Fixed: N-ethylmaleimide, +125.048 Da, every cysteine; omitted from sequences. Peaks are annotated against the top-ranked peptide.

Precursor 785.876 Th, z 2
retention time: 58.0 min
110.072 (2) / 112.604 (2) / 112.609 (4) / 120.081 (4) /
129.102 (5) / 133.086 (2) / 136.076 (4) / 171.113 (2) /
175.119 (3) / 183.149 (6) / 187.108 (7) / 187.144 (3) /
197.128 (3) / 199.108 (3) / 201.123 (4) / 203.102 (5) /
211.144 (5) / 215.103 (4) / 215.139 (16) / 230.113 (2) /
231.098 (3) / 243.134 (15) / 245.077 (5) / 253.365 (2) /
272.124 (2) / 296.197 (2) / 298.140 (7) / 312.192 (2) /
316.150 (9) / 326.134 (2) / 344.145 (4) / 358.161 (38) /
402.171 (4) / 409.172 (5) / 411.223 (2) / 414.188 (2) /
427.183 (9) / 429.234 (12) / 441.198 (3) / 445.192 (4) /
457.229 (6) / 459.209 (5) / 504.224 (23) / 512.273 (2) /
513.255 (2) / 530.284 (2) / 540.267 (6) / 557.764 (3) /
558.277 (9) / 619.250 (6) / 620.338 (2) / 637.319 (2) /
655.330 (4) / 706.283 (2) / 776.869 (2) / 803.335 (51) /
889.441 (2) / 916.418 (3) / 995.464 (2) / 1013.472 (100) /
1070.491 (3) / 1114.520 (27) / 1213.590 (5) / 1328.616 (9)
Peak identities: 175.119 = y1, 504.224 = y3, 619.250 = y4, 706.283 = y5, 803.335 = y6, 402.171 = y6²⁺, 916.418 = y7, 1013.472 = y8, 1114.520 = y9, 557.764 = y9²⁺, 1213.590 = y10, 1328.616 = y11, 243.134 = b2, 358.161 = b3, 457.229 = b4, 558.277 = b5, 655.330 = b6, 995.464 = y8-H2O, 540.267 = b5-H2O, 637.319 = b6-H2O, 215.139 = a2, 429.234 = a4, 530.284 = a5, 776.869 = precursor-H2O²⁺, 171.113 = internal TP-CO, 183.149 = internal PI-CO, 187.108 = internal DV-CO, 199.108 = internal TP, 201.123 = internal VT, 211.144 = internal PI, 215.103 = internal DV, 245.077 = internal ED, 298.140 = internal DVT-H2O, 312.192 = internal TPI, 316.150 = internal DVT, 326.134 = internal EDV-H2O, 344.145 = internal EDV, 445.192 = internal EDVT
Sequence: IEDVTPIPSDCTR
Posterior probability: 0.99
PTMs: only the fixed ones
Formula: C66H107N17O25S
Monoisotopic mass: 1569.7345 Da
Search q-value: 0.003
Source protein: Small ribosomal subunit protein uS11 (rps-14, P48150)
Residues: 130-142
Species: Caenorhabditis elegans
Observed mass: 1569.737 Da
Stretches of unproven order: I1-E2, C11-T12

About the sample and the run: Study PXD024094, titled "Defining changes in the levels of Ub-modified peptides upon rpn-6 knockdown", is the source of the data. Sample organism: Caenorhabditis elegans. Recorded for this sample: material: whole worms; genotype: wild type; time: day 5 of adulthood; extract: diGly (K-ε-GG) peptide enrichment; treatment: rpn-6 RNAi. Proteolysis was carried out with trypsin. The mass spectrometer used was Q Exactive HF, with HCD as the fragmentation method.